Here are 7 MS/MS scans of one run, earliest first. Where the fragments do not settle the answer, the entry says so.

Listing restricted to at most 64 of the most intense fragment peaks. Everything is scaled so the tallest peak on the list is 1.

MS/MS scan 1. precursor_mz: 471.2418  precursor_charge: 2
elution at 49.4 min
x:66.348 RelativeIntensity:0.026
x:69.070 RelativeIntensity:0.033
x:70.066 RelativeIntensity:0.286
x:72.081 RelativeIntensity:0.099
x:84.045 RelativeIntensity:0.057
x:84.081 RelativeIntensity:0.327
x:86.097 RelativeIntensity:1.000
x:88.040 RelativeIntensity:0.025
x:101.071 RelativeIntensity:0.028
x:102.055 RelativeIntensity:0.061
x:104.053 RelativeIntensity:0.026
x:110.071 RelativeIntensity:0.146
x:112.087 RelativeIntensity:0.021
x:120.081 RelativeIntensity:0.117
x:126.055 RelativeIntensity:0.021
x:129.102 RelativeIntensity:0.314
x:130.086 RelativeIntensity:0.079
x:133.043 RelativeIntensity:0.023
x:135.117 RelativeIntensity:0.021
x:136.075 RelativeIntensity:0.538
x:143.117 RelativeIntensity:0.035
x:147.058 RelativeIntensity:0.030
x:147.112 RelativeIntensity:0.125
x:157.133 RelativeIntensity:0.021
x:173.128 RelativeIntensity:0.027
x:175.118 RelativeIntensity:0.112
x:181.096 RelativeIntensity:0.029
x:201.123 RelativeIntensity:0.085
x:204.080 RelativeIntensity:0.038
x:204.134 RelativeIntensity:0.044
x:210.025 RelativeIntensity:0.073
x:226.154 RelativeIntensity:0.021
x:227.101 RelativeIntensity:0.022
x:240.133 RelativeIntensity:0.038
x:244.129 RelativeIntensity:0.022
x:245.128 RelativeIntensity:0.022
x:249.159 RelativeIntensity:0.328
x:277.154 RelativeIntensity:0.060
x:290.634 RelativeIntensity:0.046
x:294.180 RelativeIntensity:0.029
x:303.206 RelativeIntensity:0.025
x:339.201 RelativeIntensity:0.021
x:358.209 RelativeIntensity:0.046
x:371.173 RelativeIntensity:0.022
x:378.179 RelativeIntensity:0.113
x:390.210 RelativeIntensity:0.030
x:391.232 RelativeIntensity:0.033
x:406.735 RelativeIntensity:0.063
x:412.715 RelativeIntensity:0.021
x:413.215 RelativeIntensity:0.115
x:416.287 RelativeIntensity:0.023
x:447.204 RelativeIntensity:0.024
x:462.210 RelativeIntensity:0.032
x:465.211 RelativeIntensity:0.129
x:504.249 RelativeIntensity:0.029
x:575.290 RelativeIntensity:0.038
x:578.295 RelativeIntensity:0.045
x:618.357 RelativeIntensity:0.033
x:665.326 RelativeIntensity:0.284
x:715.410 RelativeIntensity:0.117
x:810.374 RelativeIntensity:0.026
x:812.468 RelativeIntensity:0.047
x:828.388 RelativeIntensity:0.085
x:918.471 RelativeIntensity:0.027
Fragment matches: K-NH3 immonium = 84.08, L/I immonium = 86.10, y(1)-H2O = 129.10, y(1)-NH3 = 130.09, Y immonium = 136.08, y(1) = 147.11, SL-CO internal = 173.13, SL internal = 201.12, y(2) = 204.13, a(2) = 249.16, b(2) = 277.15, y(3) = 378.18, y(4)-H2O = 447.20, y(4) = 465.21, y(5) = 578.30, y(6) = 665.33, y(7)-H2O = 810.37, y(7) = 828.39
Candidate: IYSLSC[Propionamide]GK 0.90
PTMs: propionamide on C6
Mass error: +0.3 ppm

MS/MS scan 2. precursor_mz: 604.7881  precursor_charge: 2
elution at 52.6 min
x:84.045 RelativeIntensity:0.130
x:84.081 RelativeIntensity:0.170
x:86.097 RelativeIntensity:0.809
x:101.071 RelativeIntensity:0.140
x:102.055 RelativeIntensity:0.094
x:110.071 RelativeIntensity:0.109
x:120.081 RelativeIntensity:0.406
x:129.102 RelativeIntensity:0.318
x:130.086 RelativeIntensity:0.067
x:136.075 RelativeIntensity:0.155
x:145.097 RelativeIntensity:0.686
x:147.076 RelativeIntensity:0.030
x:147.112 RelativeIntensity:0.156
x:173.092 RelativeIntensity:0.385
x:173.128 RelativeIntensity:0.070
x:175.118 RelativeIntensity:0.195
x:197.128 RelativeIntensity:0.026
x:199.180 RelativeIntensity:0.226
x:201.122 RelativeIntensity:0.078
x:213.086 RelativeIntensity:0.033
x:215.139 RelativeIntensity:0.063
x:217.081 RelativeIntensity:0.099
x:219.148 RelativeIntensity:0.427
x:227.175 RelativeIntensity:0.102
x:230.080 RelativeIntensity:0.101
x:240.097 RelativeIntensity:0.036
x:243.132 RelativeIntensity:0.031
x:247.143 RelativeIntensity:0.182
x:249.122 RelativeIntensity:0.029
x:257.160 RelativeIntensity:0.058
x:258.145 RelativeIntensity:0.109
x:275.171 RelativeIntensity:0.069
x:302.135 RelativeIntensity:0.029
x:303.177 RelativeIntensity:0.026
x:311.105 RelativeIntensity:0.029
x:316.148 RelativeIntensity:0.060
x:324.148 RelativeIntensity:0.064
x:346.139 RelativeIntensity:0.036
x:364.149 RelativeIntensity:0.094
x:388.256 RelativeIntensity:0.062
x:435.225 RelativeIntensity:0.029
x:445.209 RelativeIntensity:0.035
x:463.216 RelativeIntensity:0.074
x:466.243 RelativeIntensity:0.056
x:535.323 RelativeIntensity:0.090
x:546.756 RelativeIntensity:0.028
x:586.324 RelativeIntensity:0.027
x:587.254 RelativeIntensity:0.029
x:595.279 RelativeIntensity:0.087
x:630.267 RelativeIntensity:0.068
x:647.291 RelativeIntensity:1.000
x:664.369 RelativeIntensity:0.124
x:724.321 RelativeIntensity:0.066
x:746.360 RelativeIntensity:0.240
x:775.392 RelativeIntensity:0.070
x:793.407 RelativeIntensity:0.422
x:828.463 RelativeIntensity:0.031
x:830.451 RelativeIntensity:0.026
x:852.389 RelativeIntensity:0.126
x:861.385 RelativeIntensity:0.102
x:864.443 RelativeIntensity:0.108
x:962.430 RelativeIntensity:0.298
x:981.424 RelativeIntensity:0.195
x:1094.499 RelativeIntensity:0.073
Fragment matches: F immonium = 120.08, y(1) = 175.12, a(2) = 219.15, b(2) = 247.14, TDV internal = 316.15, y(5)++ = 324.15, FTD-H2O internal = 346.14, FTD internal = 364.15, a(4) = 435.23, b(4)-H2O = 445.21, b(4) = 463.22, y(5)-NH3 = 630.27, y(5) = 647.29, y(7) = 861.39, y(8) = 962.43
Candidate: VFTDVPSNC[Propionamide]R 0.70; or another sequence or form 0.30

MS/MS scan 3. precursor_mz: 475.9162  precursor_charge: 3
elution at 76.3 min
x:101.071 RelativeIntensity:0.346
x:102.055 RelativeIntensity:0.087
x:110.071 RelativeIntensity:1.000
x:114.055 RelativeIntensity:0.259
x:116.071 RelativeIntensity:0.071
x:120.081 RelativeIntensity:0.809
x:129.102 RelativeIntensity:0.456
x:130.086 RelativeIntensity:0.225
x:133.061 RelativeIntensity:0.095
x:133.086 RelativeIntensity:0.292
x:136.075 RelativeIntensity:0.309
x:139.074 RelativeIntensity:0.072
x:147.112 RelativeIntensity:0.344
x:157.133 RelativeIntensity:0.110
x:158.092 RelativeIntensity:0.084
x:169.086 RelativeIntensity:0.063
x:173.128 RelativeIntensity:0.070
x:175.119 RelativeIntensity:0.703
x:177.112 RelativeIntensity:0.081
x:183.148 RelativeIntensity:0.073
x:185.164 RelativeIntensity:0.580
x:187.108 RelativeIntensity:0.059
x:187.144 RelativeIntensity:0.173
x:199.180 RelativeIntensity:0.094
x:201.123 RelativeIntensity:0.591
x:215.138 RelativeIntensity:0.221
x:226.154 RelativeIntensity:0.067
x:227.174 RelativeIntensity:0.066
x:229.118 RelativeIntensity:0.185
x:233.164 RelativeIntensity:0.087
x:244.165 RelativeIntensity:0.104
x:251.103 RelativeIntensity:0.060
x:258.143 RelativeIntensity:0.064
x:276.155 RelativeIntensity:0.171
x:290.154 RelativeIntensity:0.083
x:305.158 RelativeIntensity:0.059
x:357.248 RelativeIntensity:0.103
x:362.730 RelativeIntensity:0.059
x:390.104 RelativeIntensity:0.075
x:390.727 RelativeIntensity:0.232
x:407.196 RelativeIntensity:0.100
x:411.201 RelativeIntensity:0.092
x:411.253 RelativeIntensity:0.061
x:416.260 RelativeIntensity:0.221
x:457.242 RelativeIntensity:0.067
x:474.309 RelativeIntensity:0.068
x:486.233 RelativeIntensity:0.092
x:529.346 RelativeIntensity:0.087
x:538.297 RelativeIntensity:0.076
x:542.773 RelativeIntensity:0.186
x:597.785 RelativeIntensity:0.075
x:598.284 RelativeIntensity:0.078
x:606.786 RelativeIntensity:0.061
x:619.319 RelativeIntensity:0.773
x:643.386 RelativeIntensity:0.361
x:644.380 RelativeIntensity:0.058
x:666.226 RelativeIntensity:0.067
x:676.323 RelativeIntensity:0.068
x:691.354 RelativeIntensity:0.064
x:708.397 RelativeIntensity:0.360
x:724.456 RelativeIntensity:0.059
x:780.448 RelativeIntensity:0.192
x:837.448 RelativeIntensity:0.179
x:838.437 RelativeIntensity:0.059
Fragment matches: E immonium = 102.06, H immonium = 110.07, y(1)-NH3 = 158.09, y(1) = 175.12, a(2) = 185.16, y(7)++ = 390.73, y(4) = 416.26, y(5) = 529.35, y(11)-H2O++ = 597.79, y(11)-NH3++ = 598.28, y(11)++ = 606.79, y(6) = 643.39, y(7) = 780.45
Candidate: LVEDGMHNLGALR as its M+1 isotope 0.95
PTMs: none

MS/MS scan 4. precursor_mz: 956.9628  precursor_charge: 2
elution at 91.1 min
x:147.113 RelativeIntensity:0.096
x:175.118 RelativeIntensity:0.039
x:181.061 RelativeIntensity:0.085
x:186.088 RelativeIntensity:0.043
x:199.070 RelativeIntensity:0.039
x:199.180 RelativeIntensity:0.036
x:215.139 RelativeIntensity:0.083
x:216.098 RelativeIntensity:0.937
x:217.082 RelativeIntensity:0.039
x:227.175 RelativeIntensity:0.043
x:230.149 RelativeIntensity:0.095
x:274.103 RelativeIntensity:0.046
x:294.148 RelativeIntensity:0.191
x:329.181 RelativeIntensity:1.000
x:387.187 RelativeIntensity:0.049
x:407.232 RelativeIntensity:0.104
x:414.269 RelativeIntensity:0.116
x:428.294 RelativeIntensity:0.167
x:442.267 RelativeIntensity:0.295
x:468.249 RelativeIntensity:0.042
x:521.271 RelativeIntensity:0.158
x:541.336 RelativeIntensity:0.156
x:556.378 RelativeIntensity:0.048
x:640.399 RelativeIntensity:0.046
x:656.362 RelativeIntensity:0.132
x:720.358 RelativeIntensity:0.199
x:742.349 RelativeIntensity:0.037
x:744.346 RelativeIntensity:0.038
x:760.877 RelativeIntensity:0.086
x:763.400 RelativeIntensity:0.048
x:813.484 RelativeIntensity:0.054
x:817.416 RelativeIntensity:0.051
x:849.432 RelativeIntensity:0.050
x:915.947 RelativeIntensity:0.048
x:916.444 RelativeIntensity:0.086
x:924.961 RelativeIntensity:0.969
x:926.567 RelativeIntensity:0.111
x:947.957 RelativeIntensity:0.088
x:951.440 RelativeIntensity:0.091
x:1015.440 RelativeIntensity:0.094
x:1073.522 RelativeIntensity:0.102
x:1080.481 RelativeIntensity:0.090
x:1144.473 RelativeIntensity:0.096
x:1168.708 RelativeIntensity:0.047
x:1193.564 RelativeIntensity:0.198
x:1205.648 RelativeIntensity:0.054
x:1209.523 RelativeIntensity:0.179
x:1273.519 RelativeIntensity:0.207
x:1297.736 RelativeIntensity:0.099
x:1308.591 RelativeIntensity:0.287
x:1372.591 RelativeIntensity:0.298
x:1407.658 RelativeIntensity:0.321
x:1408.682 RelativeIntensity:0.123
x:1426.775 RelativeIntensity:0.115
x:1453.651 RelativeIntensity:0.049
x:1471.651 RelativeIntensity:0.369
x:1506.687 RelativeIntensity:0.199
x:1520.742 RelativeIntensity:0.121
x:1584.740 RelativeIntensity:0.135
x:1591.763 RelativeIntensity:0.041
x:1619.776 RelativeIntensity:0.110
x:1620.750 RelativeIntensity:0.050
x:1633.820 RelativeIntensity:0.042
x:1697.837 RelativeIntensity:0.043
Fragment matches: y(1) = 147.11, b(2)-NH3 = 199.07, LI-CO internal = 199.18, b(2) = 216.10, SE internal = 217.08, LI internal = 227.18, y(2)-CH4SO = 230.15, EGS internal = 274.10, y(2) = 294.15, b(3) = 329.18, y(3) = 407.23, a(4) = 414.27, b(4) = 442.27, b(5) = 541.34, b(6) = 640.40, y(6)-CH4SO = 656.36, y(6) = 720.36, precursor-CH4SO++ = 924.96, precursor-H2O++ = 947.96, y(9)-CH4SO = 951.44, y(9) = 1015.44, y(10)-CH4SO = 1080.48, y(10) = 1144.47, b(11) = 1193.56, y(11)-CH4SO = 1209.52, y(11) = 1273.52, y(12)-CH4SO = 1308.59, y(12) = 1372.59, y(13)-CH4SO = 1407.66, y(13)-H2O = 1453.65, y(13) = 1471.65, b(14) = 1506.69, y(14)-CH4SO = 1520.74, y(14) = 1584.74, b(15) = 1619.78, y(15)-CH4SO = 1633.82, y(15) = 1697.84
Candidate: SQLIVVEEGSEPSELM[Oxidation]K with a sodium ion in place of a proton (+21.982 Da) (unlocalised) 0.90

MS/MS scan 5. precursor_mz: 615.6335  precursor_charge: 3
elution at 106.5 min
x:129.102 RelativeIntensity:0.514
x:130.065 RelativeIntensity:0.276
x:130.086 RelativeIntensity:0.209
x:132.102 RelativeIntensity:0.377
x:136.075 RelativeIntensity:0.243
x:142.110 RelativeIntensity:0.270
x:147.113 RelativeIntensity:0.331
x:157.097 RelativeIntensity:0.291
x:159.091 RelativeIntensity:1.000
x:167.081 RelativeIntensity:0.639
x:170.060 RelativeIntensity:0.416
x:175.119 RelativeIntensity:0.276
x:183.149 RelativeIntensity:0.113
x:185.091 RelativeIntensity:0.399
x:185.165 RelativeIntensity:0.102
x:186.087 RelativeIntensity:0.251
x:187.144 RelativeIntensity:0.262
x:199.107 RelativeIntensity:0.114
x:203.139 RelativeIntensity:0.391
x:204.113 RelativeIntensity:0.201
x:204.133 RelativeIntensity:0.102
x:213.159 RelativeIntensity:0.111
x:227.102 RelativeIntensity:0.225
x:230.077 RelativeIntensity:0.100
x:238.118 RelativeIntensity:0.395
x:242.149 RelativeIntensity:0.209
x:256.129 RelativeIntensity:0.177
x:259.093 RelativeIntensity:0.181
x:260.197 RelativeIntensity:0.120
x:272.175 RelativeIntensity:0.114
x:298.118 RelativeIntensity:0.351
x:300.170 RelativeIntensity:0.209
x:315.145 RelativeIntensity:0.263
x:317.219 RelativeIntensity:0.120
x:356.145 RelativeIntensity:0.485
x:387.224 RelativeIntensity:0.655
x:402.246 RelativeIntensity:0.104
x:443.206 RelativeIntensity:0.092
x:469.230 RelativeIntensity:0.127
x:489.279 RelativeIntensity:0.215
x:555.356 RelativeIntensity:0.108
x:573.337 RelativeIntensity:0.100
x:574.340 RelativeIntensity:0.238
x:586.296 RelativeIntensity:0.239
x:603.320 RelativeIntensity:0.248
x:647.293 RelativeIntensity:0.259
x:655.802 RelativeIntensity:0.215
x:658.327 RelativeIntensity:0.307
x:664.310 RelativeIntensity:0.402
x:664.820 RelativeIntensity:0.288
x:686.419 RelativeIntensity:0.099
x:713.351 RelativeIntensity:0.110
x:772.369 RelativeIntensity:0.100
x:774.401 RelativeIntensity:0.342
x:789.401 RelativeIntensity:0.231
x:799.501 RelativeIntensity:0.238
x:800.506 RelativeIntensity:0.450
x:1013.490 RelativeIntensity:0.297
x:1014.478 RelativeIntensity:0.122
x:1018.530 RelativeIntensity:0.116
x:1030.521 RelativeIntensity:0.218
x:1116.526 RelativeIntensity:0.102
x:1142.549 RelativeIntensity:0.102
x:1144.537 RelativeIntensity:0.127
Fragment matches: y(1) = 132.10, W immonium = 159.09, y(2) = 203.14, PSA-H2O internal = 238.12, PSA internal = 256.13, b(2)-NH3 = 298.12, b(2) = 315.15, y(4) = 387.22, b(3) = 443.21, b(12)-NH3++ = 655.80, y(13)-NH3++ = 664.82, b(6) = 713.35, b(10) = 1142.55
Candidate: WQQGGRPQGFQGMPSAL 0.99
PTMs: none
Mass error: -0.1 ppm

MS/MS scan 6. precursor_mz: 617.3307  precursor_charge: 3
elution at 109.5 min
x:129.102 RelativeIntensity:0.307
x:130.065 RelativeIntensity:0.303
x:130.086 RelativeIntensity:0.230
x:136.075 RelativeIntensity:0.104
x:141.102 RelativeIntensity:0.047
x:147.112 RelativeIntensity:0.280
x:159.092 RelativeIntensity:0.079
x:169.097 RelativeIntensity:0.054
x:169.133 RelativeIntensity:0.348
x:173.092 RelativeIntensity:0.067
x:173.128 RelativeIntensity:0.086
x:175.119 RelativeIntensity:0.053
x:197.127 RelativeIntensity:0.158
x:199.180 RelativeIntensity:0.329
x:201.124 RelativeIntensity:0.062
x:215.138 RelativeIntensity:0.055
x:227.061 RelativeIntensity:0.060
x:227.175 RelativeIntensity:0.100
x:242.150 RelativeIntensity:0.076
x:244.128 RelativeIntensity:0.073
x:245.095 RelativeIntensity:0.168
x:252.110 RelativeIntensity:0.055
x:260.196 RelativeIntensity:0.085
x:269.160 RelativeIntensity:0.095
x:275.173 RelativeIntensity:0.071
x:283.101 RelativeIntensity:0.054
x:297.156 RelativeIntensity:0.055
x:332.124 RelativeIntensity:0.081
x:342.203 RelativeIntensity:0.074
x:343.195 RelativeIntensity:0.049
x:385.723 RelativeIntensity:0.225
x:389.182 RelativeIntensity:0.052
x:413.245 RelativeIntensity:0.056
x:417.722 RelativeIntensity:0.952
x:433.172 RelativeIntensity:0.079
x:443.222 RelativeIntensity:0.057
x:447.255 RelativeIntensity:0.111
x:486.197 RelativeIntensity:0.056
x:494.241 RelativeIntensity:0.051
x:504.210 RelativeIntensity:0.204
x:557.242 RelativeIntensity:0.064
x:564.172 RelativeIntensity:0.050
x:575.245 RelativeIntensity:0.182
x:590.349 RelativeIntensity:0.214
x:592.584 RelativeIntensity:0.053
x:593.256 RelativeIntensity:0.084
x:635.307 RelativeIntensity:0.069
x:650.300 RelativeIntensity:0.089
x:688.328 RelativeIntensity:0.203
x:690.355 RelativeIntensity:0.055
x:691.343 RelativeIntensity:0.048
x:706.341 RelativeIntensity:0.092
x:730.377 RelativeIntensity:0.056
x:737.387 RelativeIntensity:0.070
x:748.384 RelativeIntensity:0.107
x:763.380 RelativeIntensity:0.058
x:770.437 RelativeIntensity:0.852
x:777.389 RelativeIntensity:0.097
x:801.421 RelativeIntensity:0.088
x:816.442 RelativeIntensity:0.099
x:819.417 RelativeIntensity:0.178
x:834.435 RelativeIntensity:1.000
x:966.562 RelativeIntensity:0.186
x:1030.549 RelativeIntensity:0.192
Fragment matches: y(1)-H2O = 129.10, y(1)-NH3 = 130.09, AP-CO internal = 141.10, y(1) = 147.11, AP internal = 169.10, PV-CO internal = 169.13, TA internal = 173.09, PV internal = 197.13, a(2) = 199.18, b(2) = 227.18, TAA internal = 244.13, PM[Oxidation] internal = 245.10, y(2) = 260.20, PM[Oxidation]S internal = 332.12, b(3) = 342.20, y(8)-CH4SO++ = 385.72, y(8)++ = 417.72, PM[Oxidation]ST internal = 433.17, PM[Oxidation]STA internal = 504.21, PM[Oxidation]STAA internal = 575.25, y(6) = 590.35, b(7)-H2O = 730.38, y(7) = 737.39, b(7) = 748.38, y(8)-CH4SO = 770.44, b(8)-H2O = 801.42, b(8) = 819.42, y(8) = 834.44, y(10)-CH4SO = 966.56, y(10) = 1030.55
Candidate: ILDSFTAAPVPM[Oxidation]STAALK as its M+1 isotope 0.99
PTMs: oxidation on M12

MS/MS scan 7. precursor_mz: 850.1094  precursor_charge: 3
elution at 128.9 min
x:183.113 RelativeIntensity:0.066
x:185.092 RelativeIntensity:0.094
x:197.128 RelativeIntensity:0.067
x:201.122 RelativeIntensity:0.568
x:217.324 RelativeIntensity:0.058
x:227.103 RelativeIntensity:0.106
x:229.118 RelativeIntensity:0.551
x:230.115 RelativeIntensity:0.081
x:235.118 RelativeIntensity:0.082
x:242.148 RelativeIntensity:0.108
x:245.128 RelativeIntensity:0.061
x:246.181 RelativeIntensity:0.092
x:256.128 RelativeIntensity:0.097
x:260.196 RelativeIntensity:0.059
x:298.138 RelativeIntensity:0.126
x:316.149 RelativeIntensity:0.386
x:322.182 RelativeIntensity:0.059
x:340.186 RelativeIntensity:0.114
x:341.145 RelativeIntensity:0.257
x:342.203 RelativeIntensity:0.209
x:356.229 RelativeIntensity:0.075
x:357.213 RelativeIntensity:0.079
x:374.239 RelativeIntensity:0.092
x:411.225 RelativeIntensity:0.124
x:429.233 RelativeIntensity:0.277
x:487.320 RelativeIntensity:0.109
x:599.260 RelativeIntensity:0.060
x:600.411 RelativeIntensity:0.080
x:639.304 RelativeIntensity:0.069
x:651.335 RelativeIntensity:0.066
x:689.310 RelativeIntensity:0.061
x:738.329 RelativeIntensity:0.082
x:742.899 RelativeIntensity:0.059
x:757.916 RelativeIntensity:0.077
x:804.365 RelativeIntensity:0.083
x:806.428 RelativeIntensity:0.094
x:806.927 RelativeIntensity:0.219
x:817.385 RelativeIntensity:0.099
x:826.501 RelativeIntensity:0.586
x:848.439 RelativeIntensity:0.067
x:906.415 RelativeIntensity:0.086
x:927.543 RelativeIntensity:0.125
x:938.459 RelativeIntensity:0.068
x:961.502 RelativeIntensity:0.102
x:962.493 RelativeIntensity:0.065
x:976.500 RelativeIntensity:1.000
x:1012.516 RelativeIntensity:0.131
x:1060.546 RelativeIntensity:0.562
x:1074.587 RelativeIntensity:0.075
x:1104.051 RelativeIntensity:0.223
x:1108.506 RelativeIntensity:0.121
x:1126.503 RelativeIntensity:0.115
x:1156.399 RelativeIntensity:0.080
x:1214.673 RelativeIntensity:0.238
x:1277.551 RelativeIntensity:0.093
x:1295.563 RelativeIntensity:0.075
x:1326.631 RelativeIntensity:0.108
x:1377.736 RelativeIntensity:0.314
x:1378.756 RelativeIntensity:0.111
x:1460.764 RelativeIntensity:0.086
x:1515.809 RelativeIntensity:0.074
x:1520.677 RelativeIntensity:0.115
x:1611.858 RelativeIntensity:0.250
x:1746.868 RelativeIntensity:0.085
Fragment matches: SP internal = 185.09, a(2) = 201.12, PE internal = 227.10, b(2) = 229.12, PH internal = 235.12, LQ internal = 242.15, y(2) = 246.18, SPA internal = 256.13, APE internal = 298.14, DIS internal = 316.15, PEL internal = 340.19, PEN internal = 341.15, b(3) = 342.20, y(6)-H2O++ = 356.23, y(3)-NH3 = 357.21, y(3) = 374.24, b(4)-H2O = 411.23, b(4) = 429.23, y(4) = 487.32, y(5) = 600.41, y(12)++ = 757.92, y(13)++ = 806.43, y(7) = 826.50, y(8) = 927.54, y(16)++ = 976.50, y(18)++ = 1060.55, y(19)++ = 1104.05, y(10) = 1214.67, y(11) = 1377.74, y(13) = 1611.86
Candidate: IDISPAPENPHYC[Propionamide]LTPELLQVK 0.75; or another sequence or form 0.25

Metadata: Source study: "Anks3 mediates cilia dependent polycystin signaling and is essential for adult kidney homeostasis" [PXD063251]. Taxonomy: Mus musculus. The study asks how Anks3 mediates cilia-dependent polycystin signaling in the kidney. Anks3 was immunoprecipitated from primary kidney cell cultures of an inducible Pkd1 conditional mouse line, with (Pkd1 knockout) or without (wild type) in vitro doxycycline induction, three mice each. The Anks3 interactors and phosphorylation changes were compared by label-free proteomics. Conditions of this sample: strain: Pkd1 flox/flox; Pax8rtTA; TetOCre; material: primary kidney cell culture; extract: anti-Anks3 immunoprecipitate, 75 kDa gel band. Proteolytic enzyme: trypsin. The mass spectrometer was Q Exactive Plus.